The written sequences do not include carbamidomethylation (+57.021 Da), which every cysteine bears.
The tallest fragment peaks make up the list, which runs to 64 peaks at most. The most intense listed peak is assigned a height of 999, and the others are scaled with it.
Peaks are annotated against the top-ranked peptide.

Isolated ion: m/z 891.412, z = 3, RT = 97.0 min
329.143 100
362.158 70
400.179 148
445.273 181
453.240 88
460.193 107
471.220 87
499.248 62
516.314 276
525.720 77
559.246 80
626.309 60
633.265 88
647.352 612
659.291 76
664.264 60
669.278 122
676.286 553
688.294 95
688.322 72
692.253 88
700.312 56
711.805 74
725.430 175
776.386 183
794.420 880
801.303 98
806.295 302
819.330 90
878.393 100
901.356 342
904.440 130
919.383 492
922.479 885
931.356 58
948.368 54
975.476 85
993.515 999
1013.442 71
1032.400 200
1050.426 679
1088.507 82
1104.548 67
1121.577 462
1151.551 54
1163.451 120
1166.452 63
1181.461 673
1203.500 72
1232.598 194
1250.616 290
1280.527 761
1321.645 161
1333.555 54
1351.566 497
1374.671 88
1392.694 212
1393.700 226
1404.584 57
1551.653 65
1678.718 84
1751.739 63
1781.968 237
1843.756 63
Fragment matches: y4 (445.27) | y5 (516.31) | y6 (647.35) | y7 (794.42) | y8 (922.48) | y9 (993.52) | y10 (1121.58) | y11 (1250.62) | y12 (1321.65) | y13 (1392.69) | b6 (692.25) | b7 (806.30) | b8 (919.38) | b9 (1050.43) | b10 (1181.46) | b11 (1280.53) | b12 (1351.57) | b14 (1551.65) | y10-NH3 (1104.55) | y11-H2O (1232.60) | y13-H2O (1374.67) | b9-H2O (1032.40) | b10-H2O (1163.45) | b12-H2O (1333.56) | b13-H2O (1404.58) | a6 (664.26) | int AEQ (329.14) | int MMV (362.16) | int AAEQ (400.18) | y13 M+1 (1393.70)
Ranking:
- TMEDSQNLMMVAAEQAQFMANLAK (99%)
PTMs: none
Molecular formula: C111H182N30O38S4
Monoisotopic mass: 2671.2114 Da
Intensity explained: 72%
Order not fixed by the main ion series: T1-Q6, N21-K24

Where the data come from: Digestion enzyme: trypsin. Data were collected on timsTOF Pro.